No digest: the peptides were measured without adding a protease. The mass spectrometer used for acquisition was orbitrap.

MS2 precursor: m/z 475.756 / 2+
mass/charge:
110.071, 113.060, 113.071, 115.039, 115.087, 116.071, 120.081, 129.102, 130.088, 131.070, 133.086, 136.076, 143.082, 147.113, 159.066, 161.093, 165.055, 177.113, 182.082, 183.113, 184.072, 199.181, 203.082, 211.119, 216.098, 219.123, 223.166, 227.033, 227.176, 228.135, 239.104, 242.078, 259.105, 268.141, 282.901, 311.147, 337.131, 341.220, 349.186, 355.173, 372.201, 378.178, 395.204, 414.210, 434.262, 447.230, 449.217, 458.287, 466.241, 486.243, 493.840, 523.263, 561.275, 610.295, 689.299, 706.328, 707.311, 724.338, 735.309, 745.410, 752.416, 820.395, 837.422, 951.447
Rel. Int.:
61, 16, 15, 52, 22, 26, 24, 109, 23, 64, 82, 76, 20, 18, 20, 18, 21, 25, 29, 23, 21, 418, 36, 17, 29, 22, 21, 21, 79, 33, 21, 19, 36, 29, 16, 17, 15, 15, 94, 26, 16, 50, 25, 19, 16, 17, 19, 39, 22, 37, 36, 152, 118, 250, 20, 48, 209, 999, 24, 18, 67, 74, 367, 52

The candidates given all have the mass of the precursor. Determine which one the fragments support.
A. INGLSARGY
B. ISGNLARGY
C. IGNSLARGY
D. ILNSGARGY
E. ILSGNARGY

D, i.e. ILNSGARGY. Per candidate, the matched b and y ions number 6 for A, 5 for B, 5 for C, 10 for D and 7 for E.

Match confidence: confident, 99%
Fragment assignments: {"Y immonium": 136.076, "y1": 182.082, "a2": 199.181, "internal SGA": 216.098, "b2": 227.176, "internal LN": 228.135, "y2": 239.104, "internal NSG": 259.105, "b3": 341.220, "internal SGAR": 372.201, "y3-NH3": 378.178, "y3": 395.204, "y4-NH3": 449.217, "y4": 466.241, "y5": 523.263, "y6": 610.295, "y7-H2O": 706.328, "y7-NH3": 707.311, "y7": 724.338, "y8-NH3": 820.395, "y8": 837.422}